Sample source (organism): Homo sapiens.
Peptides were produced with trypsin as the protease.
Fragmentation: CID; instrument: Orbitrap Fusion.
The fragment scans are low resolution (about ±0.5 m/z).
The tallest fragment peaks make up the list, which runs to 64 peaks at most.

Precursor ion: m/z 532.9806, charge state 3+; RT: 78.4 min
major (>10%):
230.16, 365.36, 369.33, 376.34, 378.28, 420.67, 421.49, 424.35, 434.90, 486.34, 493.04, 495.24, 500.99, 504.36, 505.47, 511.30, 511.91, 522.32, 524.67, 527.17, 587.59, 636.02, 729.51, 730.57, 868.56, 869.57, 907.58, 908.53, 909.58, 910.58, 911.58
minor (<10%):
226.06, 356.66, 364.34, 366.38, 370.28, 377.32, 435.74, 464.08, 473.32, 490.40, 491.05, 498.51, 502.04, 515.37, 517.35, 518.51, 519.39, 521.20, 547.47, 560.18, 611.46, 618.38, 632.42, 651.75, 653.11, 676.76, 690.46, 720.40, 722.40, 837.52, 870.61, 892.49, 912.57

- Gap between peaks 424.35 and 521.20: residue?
  Observed difference: 96.85. Matching residue: proline (P). Residue mass: 97.05.

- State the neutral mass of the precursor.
  1595.920 Da, obtained as 3 × (m/z − 1.00728).

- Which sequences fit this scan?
  [+229.1629]-GHPSFLPQQK[+229.1629] (99%)

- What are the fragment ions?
  - 365.36: y4++
- 369.33: b5-H2O++
- 376.34: y1
- 378.28: b5++
- 424.35: b2
- 434.90: b6++
- 495.24: y6++
- 504.36: y2
- 505.47: y2 isotope
- 521.20: b3
- 527.17: precursor-H2O+++
- 547.47: b8++
- 587.59: y8++
- 611.46: b9++
- 632.42: y3
- 729.51: y4
- 730.57: y4 isotope
- 868.56: b6
- 869.57: b6 isotope

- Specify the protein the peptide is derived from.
  WD repeat-containing protein 62 (WDR62, O43379), residues 923 to 932.

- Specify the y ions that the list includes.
  y1, y2, y3, y4, y6 and y8.